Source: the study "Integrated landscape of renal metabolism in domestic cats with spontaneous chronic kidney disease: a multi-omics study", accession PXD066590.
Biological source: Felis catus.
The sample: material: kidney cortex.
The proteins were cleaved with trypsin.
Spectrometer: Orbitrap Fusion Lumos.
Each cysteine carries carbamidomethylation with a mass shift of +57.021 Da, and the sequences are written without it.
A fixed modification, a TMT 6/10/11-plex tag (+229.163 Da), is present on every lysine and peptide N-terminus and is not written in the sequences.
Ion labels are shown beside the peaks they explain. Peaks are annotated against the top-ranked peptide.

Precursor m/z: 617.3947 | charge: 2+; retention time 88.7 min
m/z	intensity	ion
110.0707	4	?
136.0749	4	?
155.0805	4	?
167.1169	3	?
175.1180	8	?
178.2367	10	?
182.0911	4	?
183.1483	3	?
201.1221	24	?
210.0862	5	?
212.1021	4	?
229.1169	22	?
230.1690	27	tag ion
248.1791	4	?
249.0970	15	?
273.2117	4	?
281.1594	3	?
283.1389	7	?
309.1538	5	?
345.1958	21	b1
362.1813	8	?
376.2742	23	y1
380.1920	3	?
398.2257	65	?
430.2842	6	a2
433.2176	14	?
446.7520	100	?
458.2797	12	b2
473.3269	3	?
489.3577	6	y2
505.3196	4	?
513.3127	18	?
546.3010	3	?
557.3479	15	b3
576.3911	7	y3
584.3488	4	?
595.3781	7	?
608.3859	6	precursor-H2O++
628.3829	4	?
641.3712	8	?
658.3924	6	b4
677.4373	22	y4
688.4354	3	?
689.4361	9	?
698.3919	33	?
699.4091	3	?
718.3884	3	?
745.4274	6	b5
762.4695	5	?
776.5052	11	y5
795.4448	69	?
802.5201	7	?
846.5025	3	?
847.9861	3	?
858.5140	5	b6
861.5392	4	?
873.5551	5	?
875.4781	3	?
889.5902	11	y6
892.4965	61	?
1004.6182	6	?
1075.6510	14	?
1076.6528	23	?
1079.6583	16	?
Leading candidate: DLVTSLK
Confidence: secure, 99%
Other candidates: none
Precursor error: +0.2 ppm
Intensity explained: 22%
Bond coverage: 6 of 6
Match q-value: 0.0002
Protein: Prolyl 4-hydroxylase subunit alpha-1 (P4HA1, A0ABI7YME2)
Location: 37-43
Measured neutral mass: 1232.775 Da
Residues the ladder does not order: none